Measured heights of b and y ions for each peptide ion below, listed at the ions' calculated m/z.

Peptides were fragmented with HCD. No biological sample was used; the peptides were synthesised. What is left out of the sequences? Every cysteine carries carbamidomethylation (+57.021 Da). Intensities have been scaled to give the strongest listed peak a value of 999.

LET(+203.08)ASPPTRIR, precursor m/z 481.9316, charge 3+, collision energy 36
175.12 = 689 = y1
243.13 = 849 = b2
288.20 = 100 = y2
370.23 = 999 = y6++
413.75 = 380 = y7++
449.27 = 270 = y8++
642.40 = 290 = y5
739.46 = 719 = y6
826.49 = 280 = y7
897.53 = 170 = y8

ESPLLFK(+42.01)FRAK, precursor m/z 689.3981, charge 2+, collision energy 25
147.11 = 40 = y1
218.15 = 30 = y2
314.13 = 20 = b3
374.25 = 20 = y3
427.22 = 100 = b4
476.29 = 30 = y7++
521.32 = 90 = y4
540.30 = 170 = b5
581.36 = 999 = y9++
624.88 = 120 = y10++
687.37 = 20 = b6
691.42 = 190 = y5
838.49 = 380 = y6
857.48 = 30 = b7
951.58 = 220 = y7
1064.66 = 40 = y8
1160.65 = 20 = b9
1161.71 = 70 = y9

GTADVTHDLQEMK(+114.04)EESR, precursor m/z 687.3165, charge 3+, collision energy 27
159.08 = 529 = b2
175.12 = 230 = y1
230.11 = 100 = b3
262.15 = 519 = y2
345.14 = 300 = b4
381.69 = 160 = y5++
391.19 = 360 = y3
444.21 = 140 = b5
447.21 = 230 = y6++
511.73 = 60 = y7++
519.75 = 80 = b10++
520.24 = 999 = y4
575.76 = 120 = y8++
584.27 = 80 = b11++
632.30 = 140 = y9++
682.32 = 669 = b7
758.35 = 140 = y11++
762.37 = 839 = y5
797.34 = 210 = b8
808.87 = 240 = y12++
835.38 = 90 = b14++
893.41 = 500 = y6
910.43 = 340 = b9
943.42 = 320 = b16++
951.44 = 150 = y15++
1022.46 = 420 = y7
1038.49 = 210 = b10
1150.52 = 200 = y8
1167.53 = 260 = b11

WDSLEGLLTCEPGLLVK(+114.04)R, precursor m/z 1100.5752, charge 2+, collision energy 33
175.12 = 120 = y1
302.11 = 130 = b2
389.15 = 200 = b3
417.26 = 130 = y2
502.23 = 60 = b4
516.33 = 90 = y3
629.41 = 110 = y4
631.27 = 30 = b5
688.29 = 50 = b6
700.39 = 20 = y11++
742.49 = 40 = y5
785.44 = 20 = y13++
799.51 = 60 = y6
801.38 = 130 = b7
896.57 = 939 = y7
914.46 = 50 = b8
1015.51 = 30 = b9
1025.61 = 240 = y8
1185.64 = 559 = y9
1286.69 = 999 = y10
1399.77 = 799 = y11
1512.86 = 140 = y12
1569.88 = 390 = y13
1698.92 = 140 = y14